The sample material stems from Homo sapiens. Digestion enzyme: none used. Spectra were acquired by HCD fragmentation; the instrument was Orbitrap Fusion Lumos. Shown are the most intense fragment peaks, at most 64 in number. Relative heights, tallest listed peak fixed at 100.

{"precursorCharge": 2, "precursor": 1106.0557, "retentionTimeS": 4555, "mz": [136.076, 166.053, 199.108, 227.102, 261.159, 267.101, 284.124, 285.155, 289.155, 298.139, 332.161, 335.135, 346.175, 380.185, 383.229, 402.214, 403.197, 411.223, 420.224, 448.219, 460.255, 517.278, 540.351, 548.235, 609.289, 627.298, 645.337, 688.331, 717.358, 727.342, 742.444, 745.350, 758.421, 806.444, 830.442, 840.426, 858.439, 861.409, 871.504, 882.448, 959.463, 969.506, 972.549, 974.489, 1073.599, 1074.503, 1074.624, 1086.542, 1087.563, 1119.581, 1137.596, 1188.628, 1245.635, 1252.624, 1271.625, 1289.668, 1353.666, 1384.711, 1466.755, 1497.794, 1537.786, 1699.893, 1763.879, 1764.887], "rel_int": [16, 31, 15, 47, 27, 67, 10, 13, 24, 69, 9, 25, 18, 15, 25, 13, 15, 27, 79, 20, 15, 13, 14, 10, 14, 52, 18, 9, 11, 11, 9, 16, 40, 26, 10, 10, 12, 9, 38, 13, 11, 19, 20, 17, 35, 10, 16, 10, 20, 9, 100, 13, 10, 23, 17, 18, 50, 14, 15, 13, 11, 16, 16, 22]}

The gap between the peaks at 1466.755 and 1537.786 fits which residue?
The gap is 71.031, which matches alanine (A), residue mass 71.037.

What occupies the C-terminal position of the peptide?
M, that is, methionine.

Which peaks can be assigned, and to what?
136.076 imm Y, 166.053 y1, 267.101 y2, 284.124 int DPA, 285.155 b4, 298.139 int PEA, 332.161 int PAY, 380.185 y3, 411.223 int PEAI, 420.224 a5, 448.219 b5, 460.255 int PAYK, 517.278 int PAYKG, 627.298 int PEAITD, 645.337 int PAYKGQ, 717.358 a8, 727.342 b8-H2O, 742.444 y7-CH4SO, 745.350 b8, 806.444 y7, 830.442 a9, 840.426 b9-H2O, 858.439 b9, 882.448 y16++, 969.506 y8, 1073.599 y10-CH4SO, 1074.503 b11, 1119.581 y10-H2O, 1137.596 y10, 1188.628 y11-CH4SO, 1252.624 y11, 1289.668 y12-CH4SO, 1353.666 y12, 1466.755 y13, 1537.786 y14, 1699.893 y16-CH4SO, 1763.879 y16, 1764.887 y16 M+1

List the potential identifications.
GLGGYPEAITDPAYKGQILTM(ox)
Est. probability: 99%

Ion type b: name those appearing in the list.
b4, b5, b8, b9 and b11.